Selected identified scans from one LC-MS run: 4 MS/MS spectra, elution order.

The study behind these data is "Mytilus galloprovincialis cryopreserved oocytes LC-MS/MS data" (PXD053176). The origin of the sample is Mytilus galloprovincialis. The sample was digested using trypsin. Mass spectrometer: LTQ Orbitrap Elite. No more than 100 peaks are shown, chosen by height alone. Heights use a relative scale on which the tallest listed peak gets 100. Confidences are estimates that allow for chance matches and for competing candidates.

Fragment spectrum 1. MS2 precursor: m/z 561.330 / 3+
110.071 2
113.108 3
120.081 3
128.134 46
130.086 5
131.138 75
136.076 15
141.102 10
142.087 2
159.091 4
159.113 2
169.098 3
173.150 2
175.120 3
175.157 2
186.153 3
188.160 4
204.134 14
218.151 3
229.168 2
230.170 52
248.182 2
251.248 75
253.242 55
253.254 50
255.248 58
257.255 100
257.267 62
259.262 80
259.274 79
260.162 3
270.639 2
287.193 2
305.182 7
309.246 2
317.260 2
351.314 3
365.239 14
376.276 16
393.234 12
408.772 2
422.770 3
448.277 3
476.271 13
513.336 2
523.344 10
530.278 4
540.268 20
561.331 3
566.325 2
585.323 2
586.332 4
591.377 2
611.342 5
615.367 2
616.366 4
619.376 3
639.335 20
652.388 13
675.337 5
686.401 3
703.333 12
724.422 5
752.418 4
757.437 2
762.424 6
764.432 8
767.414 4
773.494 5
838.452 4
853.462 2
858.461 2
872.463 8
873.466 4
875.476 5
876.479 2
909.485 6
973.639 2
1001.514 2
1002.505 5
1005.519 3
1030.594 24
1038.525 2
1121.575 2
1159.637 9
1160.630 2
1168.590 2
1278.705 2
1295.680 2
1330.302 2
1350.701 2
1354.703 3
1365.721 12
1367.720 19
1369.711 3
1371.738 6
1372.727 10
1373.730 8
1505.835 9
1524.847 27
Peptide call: (tmt)-GK(tmt)EAADEFK(tmt) - strong
Elemental formula: C67[13C]12H127N14[15N]3O22; Taxon: Mytilus galloprovincialis; Order not fixed by the main ion series: none
Peaks accounted for: y1 = 376.276, y2 = 523.344, y3 = 652.388, y4 = 767.414, y5 = 838.452, y6 = 909.485, y7 = 1038.525, b1 = 287.193, b3 = 773.494, b4^2 = 422.770, b6 = 1030.594, b7 = 1159.637, p^3 = 561.331, F immonium = 120.081, tag ion = 230.170, reporter = 128.134, reporter = 131.138

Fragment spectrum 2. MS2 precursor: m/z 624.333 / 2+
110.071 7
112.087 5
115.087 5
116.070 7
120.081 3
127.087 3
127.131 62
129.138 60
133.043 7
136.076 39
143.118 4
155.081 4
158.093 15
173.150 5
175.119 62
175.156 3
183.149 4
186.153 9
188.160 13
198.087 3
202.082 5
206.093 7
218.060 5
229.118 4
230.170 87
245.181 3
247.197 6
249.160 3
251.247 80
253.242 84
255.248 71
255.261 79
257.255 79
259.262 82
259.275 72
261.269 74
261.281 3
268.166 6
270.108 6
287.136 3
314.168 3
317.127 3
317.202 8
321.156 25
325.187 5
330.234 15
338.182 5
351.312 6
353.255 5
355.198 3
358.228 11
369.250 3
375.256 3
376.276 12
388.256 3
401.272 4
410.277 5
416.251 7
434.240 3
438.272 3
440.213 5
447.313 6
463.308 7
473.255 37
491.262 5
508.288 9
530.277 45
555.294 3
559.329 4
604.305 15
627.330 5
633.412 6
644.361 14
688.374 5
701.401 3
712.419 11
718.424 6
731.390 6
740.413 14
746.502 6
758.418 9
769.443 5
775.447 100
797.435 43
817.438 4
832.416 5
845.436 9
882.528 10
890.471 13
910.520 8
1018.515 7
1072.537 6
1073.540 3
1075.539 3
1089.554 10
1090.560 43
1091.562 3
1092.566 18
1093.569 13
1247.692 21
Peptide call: (tmt)-WLDSNVER - strong
Elemental formula: C52[13C]4H87N14[15N]O17; Taxon: Mytilus galloprovincialis; Order not fixed by the main ion series: L2-D3, V6-E7
Peaks accounted for: y1 = 175.119, y5 = 604.305, y7 = 832.416, b1 = 416.251, b3 = 644.361, b4 = 731.390, b5 = 845.436, y1-NH3 = 158.093, y2-NH3 = 287.136, a1 = 388.256, a5 = 817.438, R-NH3 immonium = 112.087, tag ion = 230.170, reporter = 127.131, reporter = 129.138
Likely co-fragmented peptide: (tmt)-QDGPLGLYR, charge 2, m/z 624.35; its peaks: y2 = 338.182, b2 = 473.255, y4 = 508.288, b3 = 530.277, b4 = 627.330, y6 = 718.424, b5 = 740.413, y7 = 775.447, b6 = 797.435, y8 = 890.471, b7 = 910.520

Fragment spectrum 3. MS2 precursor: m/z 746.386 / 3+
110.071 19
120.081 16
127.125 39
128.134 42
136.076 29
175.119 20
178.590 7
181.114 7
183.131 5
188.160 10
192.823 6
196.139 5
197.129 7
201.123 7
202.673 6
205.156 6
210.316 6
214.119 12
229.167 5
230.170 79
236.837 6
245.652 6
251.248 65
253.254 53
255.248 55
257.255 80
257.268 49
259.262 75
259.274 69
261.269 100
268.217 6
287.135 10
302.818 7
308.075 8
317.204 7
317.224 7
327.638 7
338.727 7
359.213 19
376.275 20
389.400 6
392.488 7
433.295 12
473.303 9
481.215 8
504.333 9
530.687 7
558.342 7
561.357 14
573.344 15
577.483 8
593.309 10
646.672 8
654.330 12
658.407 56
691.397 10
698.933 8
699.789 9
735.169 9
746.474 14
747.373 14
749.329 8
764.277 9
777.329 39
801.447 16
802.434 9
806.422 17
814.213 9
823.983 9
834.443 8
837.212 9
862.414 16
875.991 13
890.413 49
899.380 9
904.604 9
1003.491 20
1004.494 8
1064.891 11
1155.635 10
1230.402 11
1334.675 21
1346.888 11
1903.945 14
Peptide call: (tmt)-EEC(cam)EIIC(cam)M(ox)VGLPGAGK(tmt) - very strong
Elemental formula: C89[13C]8H163N21[15N]2O30S3; Taxon: Mytilus galloprovincialis; Order not fixed by the main ion series: E2-E4, C7-L11
Peaks accounted for: y1 = 376.275, y2 = 433.295, y3 = 504.333, y4 = 561.357, y5 = 658.407, b1 = 359.213, b4 = 777.329, b5 = 890.413, b6 = 1003.491, a4 = 749.329, a5 = 862.414, tag ion = 230.170, reporter = 127.125, reporter = 128.134, b6+i = 1004.494

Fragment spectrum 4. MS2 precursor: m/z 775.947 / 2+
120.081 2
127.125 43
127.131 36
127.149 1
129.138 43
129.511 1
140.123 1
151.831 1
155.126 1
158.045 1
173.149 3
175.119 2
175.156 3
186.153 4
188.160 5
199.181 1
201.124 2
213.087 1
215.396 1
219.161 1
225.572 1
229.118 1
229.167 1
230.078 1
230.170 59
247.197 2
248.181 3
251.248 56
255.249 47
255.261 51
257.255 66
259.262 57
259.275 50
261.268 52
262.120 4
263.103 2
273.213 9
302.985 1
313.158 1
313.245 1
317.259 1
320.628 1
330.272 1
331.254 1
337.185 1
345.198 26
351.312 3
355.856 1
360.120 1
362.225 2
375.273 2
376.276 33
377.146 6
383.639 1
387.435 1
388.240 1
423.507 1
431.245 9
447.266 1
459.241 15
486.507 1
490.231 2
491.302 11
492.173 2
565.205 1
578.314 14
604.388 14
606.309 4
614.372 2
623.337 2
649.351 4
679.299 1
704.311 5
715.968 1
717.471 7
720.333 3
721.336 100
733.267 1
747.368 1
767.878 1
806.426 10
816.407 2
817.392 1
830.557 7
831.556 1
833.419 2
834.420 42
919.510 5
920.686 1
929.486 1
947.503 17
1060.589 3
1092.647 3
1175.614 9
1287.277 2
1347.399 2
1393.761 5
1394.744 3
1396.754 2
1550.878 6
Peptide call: (tmt)-DNFDLIIDK(tmt) - very strong
Elemental formula: C65[13C]8H117N13[15N]2O21; Taxon: Mytilus galloprovincialis; Order not fixed by the main ion series: none
Peaks accounted for: y1 = 376.276, y2 = 491.302, y3 = 604.388, y4 = 717.471, y5 = 830.557, y7 = 1092.647, b1 = 345.198, b2 = 459.241, b3 = 606.309, b4 = 721.336, b5 = 834.420, b6 = 947.503, b7 = 1060.589, b8 = 1175.614, b4-NH3 = 704.311, b5-H2O = 816.407, b5-NH3 = 817.392, b6-H2O = 929.486, a2 = 431.245, a3 = 578.314, a5 = 806.426, a6 = 919.510, p = 1550.878, NFD internal = 377.146, NFDL internal = 490.231, F immonium = 120.081, tag ion = 230.170, reporter = 127.125, reporter = 127.131, reporter = 129.138, y5+i = 831.556